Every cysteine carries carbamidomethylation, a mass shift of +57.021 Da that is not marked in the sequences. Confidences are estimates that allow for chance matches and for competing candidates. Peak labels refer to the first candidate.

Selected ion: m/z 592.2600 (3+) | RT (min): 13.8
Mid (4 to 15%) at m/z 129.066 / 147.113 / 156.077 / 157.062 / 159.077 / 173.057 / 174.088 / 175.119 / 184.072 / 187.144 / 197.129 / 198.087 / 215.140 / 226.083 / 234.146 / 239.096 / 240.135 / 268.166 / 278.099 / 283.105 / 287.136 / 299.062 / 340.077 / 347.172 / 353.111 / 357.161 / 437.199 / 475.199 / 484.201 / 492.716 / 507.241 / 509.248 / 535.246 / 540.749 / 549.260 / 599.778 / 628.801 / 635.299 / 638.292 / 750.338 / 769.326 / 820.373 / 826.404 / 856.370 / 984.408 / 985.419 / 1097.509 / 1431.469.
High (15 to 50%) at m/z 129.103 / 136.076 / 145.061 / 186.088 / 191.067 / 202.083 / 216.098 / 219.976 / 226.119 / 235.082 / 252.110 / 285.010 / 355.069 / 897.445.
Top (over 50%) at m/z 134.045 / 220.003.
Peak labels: y1+ 134.05 | y2+ 191.07 | b2+ 252.11 | b2-NH3+ 235.08 | b8++ 492.72 | b9++ 549.26 | b8-NH3++ 484.20 | y3+ 278.10 | b5+ 638.29 | b10++ 599.78 | y2-H2O+ 173.06 | b7+ 856.37 | b9+ 1097.51 | int. TGQ 287.14 | b6+ 769.33 | b9-NH3++ 540.75 | b4+ 509.25
Peptide: NHKEEMSQLTGQNSGD
Chance of being right: 0.99
Share of listed intensity explained: 31%
Backbone bonds with an ion: 11 of 15
Termini: one end was not made by the enzyme
Order taken from the database: N1-H2, K3-E4, G11-N13

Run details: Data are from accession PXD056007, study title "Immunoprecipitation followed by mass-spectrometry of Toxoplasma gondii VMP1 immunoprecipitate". Taxon: Toxoplasma gondii RH. Recorded for this sample: strain: RH TIR1; material: tachyzoites grown in human foreskin fibroblasts; genotype: parental (RHTIR1); treatment: no auxin (IAA); time: 48 h post-infection; extract: anti-HA immunoprecipitate. Digestion was done with trypsin. Note that the data were acquired on Q Exactive HF with HCD fragmentation.